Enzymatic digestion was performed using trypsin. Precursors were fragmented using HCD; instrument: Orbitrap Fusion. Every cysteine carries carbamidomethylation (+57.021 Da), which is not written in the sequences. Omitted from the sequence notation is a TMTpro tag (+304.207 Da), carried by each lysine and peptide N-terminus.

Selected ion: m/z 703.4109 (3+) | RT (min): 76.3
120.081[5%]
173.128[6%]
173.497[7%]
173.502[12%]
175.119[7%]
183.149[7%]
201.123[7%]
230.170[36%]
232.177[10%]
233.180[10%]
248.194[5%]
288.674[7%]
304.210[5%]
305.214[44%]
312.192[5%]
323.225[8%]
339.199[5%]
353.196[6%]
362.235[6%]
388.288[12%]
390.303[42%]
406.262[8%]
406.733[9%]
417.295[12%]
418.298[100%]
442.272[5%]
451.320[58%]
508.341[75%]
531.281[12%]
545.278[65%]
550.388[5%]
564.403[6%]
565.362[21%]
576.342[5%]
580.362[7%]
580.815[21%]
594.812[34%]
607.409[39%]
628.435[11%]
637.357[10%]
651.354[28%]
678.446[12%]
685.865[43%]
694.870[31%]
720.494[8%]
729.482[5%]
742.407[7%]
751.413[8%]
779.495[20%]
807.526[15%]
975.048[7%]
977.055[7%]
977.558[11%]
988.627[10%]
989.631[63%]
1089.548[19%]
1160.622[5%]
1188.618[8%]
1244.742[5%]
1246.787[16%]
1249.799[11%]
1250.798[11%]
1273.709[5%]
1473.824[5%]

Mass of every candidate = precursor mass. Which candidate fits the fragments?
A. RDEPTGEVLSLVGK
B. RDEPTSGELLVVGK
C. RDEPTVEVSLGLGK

Candidate A.

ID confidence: almost certain, 99%
Assigned peaks:
* 173.128 = internal-LS-CO
* 201.123 = internal-LS
* 288.674 = b(2)++
* 304.210 = y(3)++
* 305.214 = whole tag
* 353.196 = b(3)++
* 451.320 = y(1)
* 508.341 = y(2)
* 545.278 = b(7)++
* 576.342 = b(2)
* 594.812 = b(8)++
* 607.409 = y(3)
* 651.354 = b(9)++
* 685.865 = b(10)-H2O++
* 694.870 = b(10)++
* 720.494 = y(4)
* 742.407 = b(11)-H2O++
* 751.413 = b(11)++
* 807.526 = y(5)
* 1089.548 = b(7)
* 1160.622 = a(8)
* 1188.618 = b(8)